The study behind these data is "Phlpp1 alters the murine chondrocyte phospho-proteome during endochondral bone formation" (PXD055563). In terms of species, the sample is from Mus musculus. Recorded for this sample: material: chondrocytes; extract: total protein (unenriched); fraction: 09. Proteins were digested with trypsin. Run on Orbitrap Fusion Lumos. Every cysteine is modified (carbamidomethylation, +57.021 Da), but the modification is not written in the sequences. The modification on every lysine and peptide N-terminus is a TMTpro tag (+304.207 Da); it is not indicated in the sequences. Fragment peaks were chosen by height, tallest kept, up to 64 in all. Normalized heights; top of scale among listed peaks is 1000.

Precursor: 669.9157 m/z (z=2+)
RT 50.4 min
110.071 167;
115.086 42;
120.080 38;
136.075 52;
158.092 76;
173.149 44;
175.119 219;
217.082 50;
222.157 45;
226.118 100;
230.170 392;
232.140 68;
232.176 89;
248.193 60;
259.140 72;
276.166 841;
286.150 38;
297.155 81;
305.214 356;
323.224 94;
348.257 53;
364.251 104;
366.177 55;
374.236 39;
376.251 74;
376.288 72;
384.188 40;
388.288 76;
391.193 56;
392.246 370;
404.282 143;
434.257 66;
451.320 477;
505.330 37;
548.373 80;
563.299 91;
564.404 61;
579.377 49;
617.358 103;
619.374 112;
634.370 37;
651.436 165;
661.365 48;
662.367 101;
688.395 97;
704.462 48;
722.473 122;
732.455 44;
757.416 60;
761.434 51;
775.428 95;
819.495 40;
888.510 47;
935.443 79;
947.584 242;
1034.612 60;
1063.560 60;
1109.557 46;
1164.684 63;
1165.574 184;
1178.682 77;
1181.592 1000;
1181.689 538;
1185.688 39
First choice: SPQASIK
Estimated confidence: 95%
Elemental formula: C47[13C]14H105N11[15N]4O17
Backbone bonds with an ion: 5 of 6
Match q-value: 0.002
From protein: Semaphorin-3C (Sema3c, Q62181)
Position in protein: 596-602
Matched peaks:
451.320 y1
564.404 y2
651.436 y3
722.473 y4
947.584 y6
392.246 b1
617.358 b3
688.395 b4
775.428 b5
888.510 b6
704.462 y4-18
757.416 b5-18
364.251 a1
297.155 internal PQA
384.188 internal PQAS
305.214 whole tag